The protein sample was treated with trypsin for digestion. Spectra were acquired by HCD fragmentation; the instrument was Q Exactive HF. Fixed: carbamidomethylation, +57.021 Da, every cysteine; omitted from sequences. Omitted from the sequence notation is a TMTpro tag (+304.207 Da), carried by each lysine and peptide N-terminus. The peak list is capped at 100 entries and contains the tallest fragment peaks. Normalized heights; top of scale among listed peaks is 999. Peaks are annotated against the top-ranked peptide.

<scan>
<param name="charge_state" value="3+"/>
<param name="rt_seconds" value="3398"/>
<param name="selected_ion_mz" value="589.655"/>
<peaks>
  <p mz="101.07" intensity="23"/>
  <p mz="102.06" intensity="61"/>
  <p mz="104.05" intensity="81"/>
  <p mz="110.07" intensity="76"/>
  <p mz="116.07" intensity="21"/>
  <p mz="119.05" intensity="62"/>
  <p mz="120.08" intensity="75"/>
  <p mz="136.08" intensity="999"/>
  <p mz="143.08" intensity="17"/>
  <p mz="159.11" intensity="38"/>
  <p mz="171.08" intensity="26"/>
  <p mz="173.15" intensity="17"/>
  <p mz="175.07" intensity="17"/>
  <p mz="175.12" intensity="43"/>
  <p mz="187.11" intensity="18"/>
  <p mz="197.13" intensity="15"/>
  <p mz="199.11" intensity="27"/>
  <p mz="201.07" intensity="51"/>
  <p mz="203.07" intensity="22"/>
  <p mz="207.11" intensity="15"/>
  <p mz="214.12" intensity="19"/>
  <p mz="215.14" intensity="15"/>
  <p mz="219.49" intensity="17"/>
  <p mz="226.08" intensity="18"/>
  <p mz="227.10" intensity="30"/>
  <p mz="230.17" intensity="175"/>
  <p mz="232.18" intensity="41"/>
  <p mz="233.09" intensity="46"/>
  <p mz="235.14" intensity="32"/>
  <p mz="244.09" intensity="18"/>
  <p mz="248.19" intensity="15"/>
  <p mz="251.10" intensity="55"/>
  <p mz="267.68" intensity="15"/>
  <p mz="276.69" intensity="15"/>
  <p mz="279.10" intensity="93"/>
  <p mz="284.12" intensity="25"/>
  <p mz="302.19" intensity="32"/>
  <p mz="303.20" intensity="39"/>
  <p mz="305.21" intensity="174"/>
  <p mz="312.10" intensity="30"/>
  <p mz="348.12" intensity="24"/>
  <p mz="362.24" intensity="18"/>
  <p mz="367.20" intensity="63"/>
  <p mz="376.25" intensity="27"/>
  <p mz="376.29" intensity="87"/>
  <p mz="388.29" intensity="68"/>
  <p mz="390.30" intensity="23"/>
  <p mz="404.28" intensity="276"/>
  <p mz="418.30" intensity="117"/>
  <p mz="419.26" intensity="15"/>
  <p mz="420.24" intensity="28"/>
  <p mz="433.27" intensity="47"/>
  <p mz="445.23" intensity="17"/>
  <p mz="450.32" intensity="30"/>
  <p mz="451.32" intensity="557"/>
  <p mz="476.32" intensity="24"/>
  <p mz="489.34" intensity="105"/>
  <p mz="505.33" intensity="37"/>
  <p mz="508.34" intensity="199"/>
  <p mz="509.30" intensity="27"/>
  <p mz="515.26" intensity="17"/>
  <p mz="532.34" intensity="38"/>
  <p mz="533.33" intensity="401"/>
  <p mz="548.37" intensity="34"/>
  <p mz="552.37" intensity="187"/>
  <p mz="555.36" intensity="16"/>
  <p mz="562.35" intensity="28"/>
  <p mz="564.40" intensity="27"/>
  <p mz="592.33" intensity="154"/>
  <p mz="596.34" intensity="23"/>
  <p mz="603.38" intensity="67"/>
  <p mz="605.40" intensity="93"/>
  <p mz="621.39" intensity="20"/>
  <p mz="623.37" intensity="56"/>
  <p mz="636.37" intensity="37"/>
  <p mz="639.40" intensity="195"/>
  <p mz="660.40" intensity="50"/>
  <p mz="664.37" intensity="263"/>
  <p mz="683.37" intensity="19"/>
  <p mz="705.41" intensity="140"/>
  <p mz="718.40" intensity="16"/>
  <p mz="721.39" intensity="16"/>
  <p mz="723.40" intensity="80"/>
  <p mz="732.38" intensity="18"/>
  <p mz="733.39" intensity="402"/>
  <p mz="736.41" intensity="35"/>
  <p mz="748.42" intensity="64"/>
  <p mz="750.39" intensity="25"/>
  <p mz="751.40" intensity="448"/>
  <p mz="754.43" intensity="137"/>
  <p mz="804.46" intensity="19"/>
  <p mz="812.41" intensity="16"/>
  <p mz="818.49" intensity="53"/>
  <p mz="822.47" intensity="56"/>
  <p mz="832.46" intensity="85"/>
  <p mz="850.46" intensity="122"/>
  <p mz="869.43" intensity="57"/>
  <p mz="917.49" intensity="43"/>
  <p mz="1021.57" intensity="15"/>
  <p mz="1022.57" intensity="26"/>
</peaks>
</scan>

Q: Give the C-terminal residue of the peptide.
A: Lysine, symbol K.

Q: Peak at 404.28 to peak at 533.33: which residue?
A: Delta = 129.05; match: glutamate (E) (residue mass 129.04).

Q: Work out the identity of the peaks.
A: 451.32 y1 +K | 552.37 y2 +T | 276.69 y2 2+ | 639.40 y3 +S | 754.43 y4 +D | 917.49 y5 +Y | 404.28 b1 +V | 533.33 b2 +E | 664.37 b3 +M | 751.40 b4 +S | 850.46 b5 +V | 267.68 y2-H2O 2+ | 621.39 y3-H2O | 736.41 y4-H2O | 733.39 b4-H2O | 832.46 b5-H2O | 376.29 a1 | 505.33 a2 | 636.37 a3 | 723.40 a4 | 822.47 a5 | 159.11 int SV-CO | 175.07 int DS-CO | 187.11 int SV | 203.07 int DS | 251.10 int YD-CO | 279.10 int YD | 348.12 int EMS | 102.06 imm E | 104.05 imm M | 136.08 imm Y | 305.21 tag ion

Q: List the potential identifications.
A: VEMSVYDSTK
Confidence: 99%
Likely co-fragmented peptide: GFSSEGYIDGK [z=3] - 508.34 y2 | 509.30 b2 | 596.34 b3 | 623.37 y3 | 683.37 b4 | 812.41 b5 | 869.43 b6